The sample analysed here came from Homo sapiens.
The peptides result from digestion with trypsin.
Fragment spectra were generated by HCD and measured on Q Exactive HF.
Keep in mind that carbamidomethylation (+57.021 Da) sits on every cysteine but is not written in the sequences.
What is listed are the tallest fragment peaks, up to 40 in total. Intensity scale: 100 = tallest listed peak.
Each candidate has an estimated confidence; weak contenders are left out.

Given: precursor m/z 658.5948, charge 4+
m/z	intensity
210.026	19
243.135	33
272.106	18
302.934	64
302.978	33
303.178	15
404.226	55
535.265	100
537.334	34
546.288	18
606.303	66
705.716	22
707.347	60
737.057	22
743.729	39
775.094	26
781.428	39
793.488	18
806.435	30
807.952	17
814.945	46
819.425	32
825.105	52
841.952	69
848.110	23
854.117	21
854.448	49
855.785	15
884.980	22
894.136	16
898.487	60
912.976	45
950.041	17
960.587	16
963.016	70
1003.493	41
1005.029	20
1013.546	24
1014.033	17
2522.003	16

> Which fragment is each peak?
243.14 [internal EI] | 272.11 [b3-H2O] | 303.18 [y2] | 404.23 [y3] | 535.27 [y4] | 606.30 [y5] | 707.35 [y6] | 743.73 [y19+++] | 781.43 [y20+++] | 806.44 [b14++] | 814.95 [y14++] | 825.11 [y21+++] | 841.95 [b15++] | 854.12 [y22+++] | 854.45 [y22+++ iso1] | 898.49 [b16++] | 963.02 [b17++] | 1003.49 [b9] | 1005.03 [b18-NH3++] | 1013.55 [b18++]

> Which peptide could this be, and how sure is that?
ASMLDITRDPLREIALETAMTQR
P(correct): 99%
Other contenders: none